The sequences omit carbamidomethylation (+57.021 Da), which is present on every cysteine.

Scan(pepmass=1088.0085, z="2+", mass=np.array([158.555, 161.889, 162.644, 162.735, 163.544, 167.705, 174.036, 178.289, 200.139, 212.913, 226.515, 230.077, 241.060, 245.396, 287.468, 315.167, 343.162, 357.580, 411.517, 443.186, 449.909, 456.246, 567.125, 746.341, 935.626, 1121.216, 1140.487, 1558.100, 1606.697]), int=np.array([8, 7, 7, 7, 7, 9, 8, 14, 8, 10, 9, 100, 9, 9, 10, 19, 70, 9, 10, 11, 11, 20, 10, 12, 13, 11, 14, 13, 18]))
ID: DNIIITDSVEEAEAHAAETF
Estimated confidence: 0.90
Also possible: none close
Chemical formula: C93H143N23O37
Theoretical neutral mass: 2174.0015 Da
Cleavages seen: 5 of 19
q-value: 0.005
Observed mass: 2174.002 Da
Assigned peaks:
b2	230.077
a3	315.167
b3	343.162
b4	456.246
y7	746.341
y15	1606.697

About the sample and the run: Taxonomy: Caenorhabditis elegans. Sample conditions: strain: syp-4::ha(ie29); gfp::cosa-1(meIs8); genotype: HA-tagged SYP-4, GFP-tagged COSA-1; material: meiotic nuclei from germline; time: young adult (48 hours after L1); medium: peptone-enriched nematode growth medium with E. coli OP50; treatment: bait: anti-HA antibody (SYP-4::HA); extract: anti-HA immunoprecipitation, in-gel digestion. Digestion enzyme: chymotrypsin.